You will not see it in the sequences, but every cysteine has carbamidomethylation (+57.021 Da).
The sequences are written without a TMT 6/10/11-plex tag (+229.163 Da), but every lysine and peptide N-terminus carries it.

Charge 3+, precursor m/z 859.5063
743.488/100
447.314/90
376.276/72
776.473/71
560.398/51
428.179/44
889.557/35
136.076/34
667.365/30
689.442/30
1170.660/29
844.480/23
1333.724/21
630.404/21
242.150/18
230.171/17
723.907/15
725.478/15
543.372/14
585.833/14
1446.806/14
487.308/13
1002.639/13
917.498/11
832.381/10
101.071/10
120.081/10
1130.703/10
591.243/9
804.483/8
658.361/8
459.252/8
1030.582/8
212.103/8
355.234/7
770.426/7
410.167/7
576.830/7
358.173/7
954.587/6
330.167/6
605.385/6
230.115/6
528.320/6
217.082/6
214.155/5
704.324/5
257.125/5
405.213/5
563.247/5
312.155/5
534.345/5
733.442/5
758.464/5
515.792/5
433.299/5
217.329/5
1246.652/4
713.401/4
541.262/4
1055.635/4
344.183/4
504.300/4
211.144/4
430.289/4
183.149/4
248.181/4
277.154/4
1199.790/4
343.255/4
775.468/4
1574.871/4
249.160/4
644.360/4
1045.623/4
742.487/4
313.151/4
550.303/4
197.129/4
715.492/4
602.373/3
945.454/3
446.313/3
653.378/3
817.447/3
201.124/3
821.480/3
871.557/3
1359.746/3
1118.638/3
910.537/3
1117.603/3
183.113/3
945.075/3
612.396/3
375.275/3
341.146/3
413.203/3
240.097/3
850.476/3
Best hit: SLLSLPNTDYIQLLSEIAK
How sure: 0.99
Also possible: none close
Modified residues: only the fixed ones
Error: +3.6 ppm
Explained intensity: 70%
Cleavages seen: 16 of 18
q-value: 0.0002
Protein: Interferon-inducible double-stranded RNA-dependent protein kinase activator A (Prkra, Q4V8C7)
Location: 232-250
Taxon: Rattus norvegicus
Neutral mass: 2575.497 Da
Peak assignments: 376.276 = y1 | 447.314 = y2 | 560.398 = y3 | 689.442 = y4 | 776.473 = y5 | 889.557 = y6 | 1002.639 = y7 | 1130.703 = y8 | 430.289 = b2 | 543.372 = b3 | 630.404 = b4 | 743.488 = b5 | 954.587 = b7 | 1055.635 = b8 | 1170.660 = b9 | 1333.724 = b10 | 1446.806 = b11 | 1574.871 = b12 | 758.464 = y5-H2O | 612.396 = b4-H2O | 725.478 = b5-H2O | 715.492 = a5 | 183.113 = LS-H2O internal | 183.149 = LP-CO internal | 201.124 = LS internal | 211.144 = LP internal | 212.103 = PN internal | 214.155 = IQ-CO internal | 217.082 = TD internal | 242.150 = IQ internal | 249.160 = YI-CO internal | 277.154 = YI internal | 312.155 = LSE-H2O internal | 313.151 = PNT internal | 330.167 = LSE internal | 355.234 = IQL internal | 405.213 = YIQ internal | 428.179 = PNTD internal | 591.243 = PNTDY internal | 704.324 = PNTDYI internal | 101.071 = immonium Q | 136.076 = immonium Y | 230.171 = tag ion

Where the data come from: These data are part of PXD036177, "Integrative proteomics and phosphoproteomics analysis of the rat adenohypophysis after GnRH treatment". Sample origin: Rattus norvegicus. Sample details: material: adenohypophysis; multiplexed conditions: negative control and GnRH (gonadorelin) treated. Proteins were digested with trypsin. Note that the data were acquired on Q Exactive HF with HCD fragmentation.